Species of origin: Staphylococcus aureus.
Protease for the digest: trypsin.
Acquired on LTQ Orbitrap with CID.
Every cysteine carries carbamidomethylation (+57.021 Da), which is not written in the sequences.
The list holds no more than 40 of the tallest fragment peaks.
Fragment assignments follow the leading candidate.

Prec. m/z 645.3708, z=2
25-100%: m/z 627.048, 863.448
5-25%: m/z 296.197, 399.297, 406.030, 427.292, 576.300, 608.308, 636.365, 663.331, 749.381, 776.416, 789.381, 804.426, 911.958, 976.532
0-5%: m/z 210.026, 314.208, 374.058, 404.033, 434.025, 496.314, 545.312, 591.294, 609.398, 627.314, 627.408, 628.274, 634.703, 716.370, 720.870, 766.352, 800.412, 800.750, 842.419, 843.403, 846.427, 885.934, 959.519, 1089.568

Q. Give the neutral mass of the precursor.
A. Neutral mass = 2 × (m/z − 1.00728) = 1288.727 Da.

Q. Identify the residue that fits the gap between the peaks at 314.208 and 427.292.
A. The observed gap, 113.084, agrees with the residue mass of leucine or isoleucine (L/I), 113.084.

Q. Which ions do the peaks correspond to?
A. 576.300 y(5)+, 663.331 y(6)+ +S, 776.416 y(7)+ +I, 863.448 y(8)+ +S, 976.532 y(9)+ +I, 545.312 y(10)++ +L, 314.208 b(3)+ +ISL, 427.292 b(4)+ +I, 627.408 b(6)+ +SI, 846.427 y(8)-NH3+, 296.197 b(3)-H2O+, 496.314 b(5)-H2O+, 609.398 b(6)-H2O+, 399.297 a(4)+, 636.365 precursor-H2O++

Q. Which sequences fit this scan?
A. ISLISISNTVDK - 0.99

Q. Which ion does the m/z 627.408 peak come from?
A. You are looking at b(6)+ at m/z 627.408, which corresponds to the first 6 residues (ISLISI), charge 1+.